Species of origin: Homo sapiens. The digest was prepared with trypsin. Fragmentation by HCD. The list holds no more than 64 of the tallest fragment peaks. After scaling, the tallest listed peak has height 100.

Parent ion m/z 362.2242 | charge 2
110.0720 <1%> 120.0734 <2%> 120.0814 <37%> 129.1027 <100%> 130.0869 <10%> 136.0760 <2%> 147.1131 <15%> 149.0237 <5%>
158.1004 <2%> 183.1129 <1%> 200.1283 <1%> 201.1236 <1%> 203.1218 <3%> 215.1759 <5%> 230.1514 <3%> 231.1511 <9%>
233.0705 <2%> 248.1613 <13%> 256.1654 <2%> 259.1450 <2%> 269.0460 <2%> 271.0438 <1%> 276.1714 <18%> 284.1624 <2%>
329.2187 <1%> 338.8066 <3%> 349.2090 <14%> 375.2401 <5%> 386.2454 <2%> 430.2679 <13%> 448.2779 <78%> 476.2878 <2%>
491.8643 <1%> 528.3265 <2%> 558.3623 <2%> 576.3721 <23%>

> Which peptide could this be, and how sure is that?
  FKVTTK - 99%

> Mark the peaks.
y1-H2O = 129.10 | y4 = 448.28 | immonium F = 120.08 | y5 = 576.37 | b2 = 276.17 | y1 = 147.11 | y3 = 349.21 | y4-H2O = 430.27 | y2 = 248.16 | y1-NH3 = 130.09 | b3 = 375.24 | y2-H2O = 230.15 | y5-H2O = 558.36 | b2-NH3 = 259.15 | b4 = 476.29 | internal VT-H2O = 183.11 | internal KVT = 329.22 | internal VT = 201.12

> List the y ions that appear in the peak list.
y1, y2, y3, y4 and y5.

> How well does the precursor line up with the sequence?
The mass error is +1.6 ppm, as the calculated m/z is 362.2236.

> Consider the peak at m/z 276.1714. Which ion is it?
m/z 276.1714: b2, the first 2 residues (FK), charge 1+.

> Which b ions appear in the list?
b2, b3 and b4.